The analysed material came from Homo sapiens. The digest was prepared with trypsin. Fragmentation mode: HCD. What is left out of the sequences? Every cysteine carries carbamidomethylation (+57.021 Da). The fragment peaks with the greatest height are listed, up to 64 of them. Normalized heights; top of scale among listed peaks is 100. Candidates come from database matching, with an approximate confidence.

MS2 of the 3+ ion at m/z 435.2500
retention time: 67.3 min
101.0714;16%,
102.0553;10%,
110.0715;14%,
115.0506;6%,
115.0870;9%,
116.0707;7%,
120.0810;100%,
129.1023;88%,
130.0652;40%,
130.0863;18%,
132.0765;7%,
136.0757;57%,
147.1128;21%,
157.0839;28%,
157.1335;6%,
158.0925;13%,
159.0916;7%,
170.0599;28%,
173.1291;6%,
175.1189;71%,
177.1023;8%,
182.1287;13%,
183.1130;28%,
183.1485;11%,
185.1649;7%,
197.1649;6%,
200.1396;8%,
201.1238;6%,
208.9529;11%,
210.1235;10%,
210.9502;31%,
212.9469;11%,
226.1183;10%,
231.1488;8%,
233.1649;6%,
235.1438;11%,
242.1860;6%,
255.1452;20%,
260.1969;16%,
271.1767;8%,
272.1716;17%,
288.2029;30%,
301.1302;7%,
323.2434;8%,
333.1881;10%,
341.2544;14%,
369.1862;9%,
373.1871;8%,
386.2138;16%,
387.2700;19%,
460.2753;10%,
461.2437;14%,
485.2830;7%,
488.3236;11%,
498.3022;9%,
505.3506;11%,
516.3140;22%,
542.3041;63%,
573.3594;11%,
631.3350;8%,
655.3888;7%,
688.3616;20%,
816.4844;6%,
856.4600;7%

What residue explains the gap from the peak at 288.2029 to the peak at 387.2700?
Observed 99.0671, residue mass 99.0684, matched to valine (V).

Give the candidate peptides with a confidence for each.
KLVFQGDEVLR
ID confidence: very high

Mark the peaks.
120.0810,F immonium
175.1189,y1
288.2029,y2
516.3140,y4
688.3616,y6
387.2700,y3
101.0714,Q immonium
341.2544,b3
158.0925,y1-NH3
488.3236,b4
102.0553,E immonium
498.3022,y4-H2O
323.2434,b3-H2O
631.3350,y5
271.1767,y2-NH3
655.3888,b6-H2O
242.1860,b2